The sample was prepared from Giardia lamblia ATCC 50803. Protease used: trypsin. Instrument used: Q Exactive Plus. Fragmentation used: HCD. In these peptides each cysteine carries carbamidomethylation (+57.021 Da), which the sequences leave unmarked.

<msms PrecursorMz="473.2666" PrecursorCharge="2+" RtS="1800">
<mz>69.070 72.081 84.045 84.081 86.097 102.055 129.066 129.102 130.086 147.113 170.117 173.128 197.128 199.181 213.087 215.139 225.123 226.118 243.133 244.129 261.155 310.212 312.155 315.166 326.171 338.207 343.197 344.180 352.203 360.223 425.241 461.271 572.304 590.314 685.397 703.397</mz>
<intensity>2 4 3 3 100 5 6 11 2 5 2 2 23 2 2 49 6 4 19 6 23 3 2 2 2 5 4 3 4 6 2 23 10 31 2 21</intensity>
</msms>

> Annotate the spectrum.
147.113 → y1+ +K
261.155 → y2+ +N
360.223 → y3+ +V
461.271 → y4+ +T
590.314 → y5+ +E
703.397 → y6+ +I
352.203 → y6++
243.133 → b2+ +EI
129.102 → y1-H2O+
130.086 → y1-NH3+
244.129 → y2-NH3+
343.197 → y3-NH3+
572.304 → y5-H2O+
225.123 → b2-H2O+
338.207 → b3-H2O+
102.055 → a1+
215.139 → a2+
315.166 → internal-TVN
326.171 → internal-IET-H2O
344.180 → internal-IET
72.081 → Imm-V
84.045 → Imm-E-H2O
84.081 → Imm-K-NH3
86.097 → Imm-L/I

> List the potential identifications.
- EIIETVNK - 99%

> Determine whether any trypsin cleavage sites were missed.
No missed sites.

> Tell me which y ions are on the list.
y1, y2, y3, y4, y5 and y6.

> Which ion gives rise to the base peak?
For m/z 86.097, the assignment is Imm-L/I: the immonium ion of leucine or isoleucine.

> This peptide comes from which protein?
Ribosomal protein L27 (GL50803_008462, A8B1T3, Giardia intestinalis), residues 106 to 113.